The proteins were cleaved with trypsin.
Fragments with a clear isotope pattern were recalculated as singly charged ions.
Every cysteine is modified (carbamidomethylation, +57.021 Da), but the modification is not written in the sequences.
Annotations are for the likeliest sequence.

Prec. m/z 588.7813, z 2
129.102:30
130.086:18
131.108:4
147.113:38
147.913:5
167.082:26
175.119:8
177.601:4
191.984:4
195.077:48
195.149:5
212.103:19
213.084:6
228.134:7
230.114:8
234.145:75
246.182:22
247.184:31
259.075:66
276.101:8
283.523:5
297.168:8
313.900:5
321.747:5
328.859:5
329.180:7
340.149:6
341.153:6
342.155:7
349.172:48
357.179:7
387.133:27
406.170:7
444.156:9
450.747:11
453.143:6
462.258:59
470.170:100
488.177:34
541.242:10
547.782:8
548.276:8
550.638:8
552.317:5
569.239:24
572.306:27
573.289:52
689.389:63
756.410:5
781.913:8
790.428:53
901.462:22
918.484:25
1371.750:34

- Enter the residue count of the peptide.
  10 residues long.

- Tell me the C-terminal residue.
  Lysine, i.e. K.

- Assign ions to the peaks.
  129.10 → y_1-H2O
130.09 → y_1-NH3
147.11 → y_1
195.08 → b_2-CH4SO
212.10 → int QT-H2O
228.13 → int VQ
230.11 → int QT
234.15 → y_2
259.08 → b_2
276.10 → int M[Oxidation]Q
329.18 → int QTV
349.17 → y_3
357.18 → int QLD
387.13 → b_3
450.75 → y_8-H2O^2
462.26 → y_4
470.17 → b_4-H2O
488.18 → b_4
569.24 → b_5-H2O
572.31 → y_5-H2O
573.29 → y_5-NH3
689.39 → y_6
790.43 → y_7
901.46 → y_8-NH3
918.48 → y_8

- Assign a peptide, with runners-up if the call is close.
  1. [Gln->pyro-Glu]-QM[Oxidation]QTVQLDSK - 99%

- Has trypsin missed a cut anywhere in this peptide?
  Missed cleavages: none.

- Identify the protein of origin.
  Guanine nucleotide-binding protein-like 3 homolog (LOC118281266, A0A2H1W0I7, Spodoptera frugiperda), residues 304 to 313 (not unique: other genes encoding it, 1).